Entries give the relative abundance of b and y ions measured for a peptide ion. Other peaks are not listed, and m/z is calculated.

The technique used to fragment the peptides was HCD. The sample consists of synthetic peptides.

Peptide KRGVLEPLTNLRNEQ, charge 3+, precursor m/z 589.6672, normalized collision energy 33
mz 147.076 intens 67.5 = y1
mz 277.692 intens 7.8 = b5(2+)
mz 285.203 intens 3.9 = b2
mz 342.214 intens 22.1 = b6(2+)
mz 390.740 intens 100.0 = b7(2+)
mz 441.293 intens 6.5 = b4
mz 447.282 intens 27.3 = b8(2+)
mz 497.806 intens 7.8 = b9(2+)
mz 542.791 intens 11.7 = y9(2+)
mz 546.263 intens 13.0 = y4
mz 554.377 intens 20.8 = b5
mz 554.827 intens 3.9 = b10(2+)
mz 659.347 intens 15.6 = y5
mz 683.420 intens 87.0 = b6
mz 689.420 intens 2.6 = b12(2+)
mz 746.441 intens 3.9 = b13(2+)
mz 773.390 intens 33.8 = y6
mz 810.963 intens 19.5 = b14(2+)
mz 874.438 intens 64.9 = y7
mz 893.557 intens 7.8 = b8
mz 987.522 intens 10.4 = y8
mz 1084.575 intens 11.7 = y9

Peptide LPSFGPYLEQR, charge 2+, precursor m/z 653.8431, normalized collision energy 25
mz 175.119 intens 2.0 = y1
mz 211.144 intens 12.0 = b2
mz 298.176 intens 8.0 = b3
mz 303.178 intens 10.0 = y2
mz 403.214 intens 5.0 = y6(2+)
mz 431.725 intens 5.0 = y7(2+)
mz 432.220 intens 7.0 = y3
mz 445.245 intens 7.0 = b4
mz 502.266 intens 6.0 = b5
mz 505.259 intens 3.0 = y8(2+)
mz 545.304 intens 3.0 = y4
mz 548.775 intens 5.0 = y9(2+)
mz 597.301 intens 100.0 = y10(2+)
mz 708.367 intens 2.0 = y5
mz 805.420 intens 23.0 = y6
mz 862.442 intens 33.0 = y7
mz 875.466 intens 2.0 = b8
mz 1004.509 intens 3.0 = b9
mz 1009.510 intens 13.0 = y8
mz 1096.542 intens 26.0 = y9
mz 1193.595 intens 3.0 = y10

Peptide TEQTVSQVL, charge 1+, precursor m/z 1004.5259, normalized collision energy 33
mz 132.102 intens 6.7 = y1
mz 231.098 intens 68.9 = b2
mz 231.170 intens 8.9 = y2
mz 359.156 intens 100.0 = b3
mz 460.204 intens 95.6 = b4
mz 559.272 intens 40.0 = b5
mz 646.304 intens 13.3 = b6
mz 774.363 intens 11.1 = b7
mz 873.431 intens 13.3 = b8

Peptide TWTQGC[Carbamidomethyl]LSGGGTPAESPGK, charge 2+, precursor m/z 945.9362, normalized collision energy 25
mz 288.134 intens 39.0 = b2
mz 301.187 intens 88.0 = y3
mz 388.219 intens 61.0 = y4
mz 517.262 intens 10.0 = y5
mz 574.262 intens 10.0 = b5
mz 685.352 intens 92.0 = y7
mz 751.849 intens 26.0 = y16(2+)
mz 802.373 intens 98.0 = y17(2+)
mz 843.421 intens 15.0 = y9
mz 847.377 intens 8.0 = b7
mz 900.442 intens 14.0 = y10
mz 957.464 intens 86.0 = y11
mz 1044.496 intens 100.0 = y12
mz 1157.580 intens 46.0 = y13
mz 1206.521 intens 27.0 = b12
mz 1317.610 intens 14.0 = y14
mz 1374.632 intens 80.0 = y15
mz 1502.690 intens 15.0 = y16
mz 1503.653 intens 30.0 = b15
mz 1603.738 intens 15.0 = y17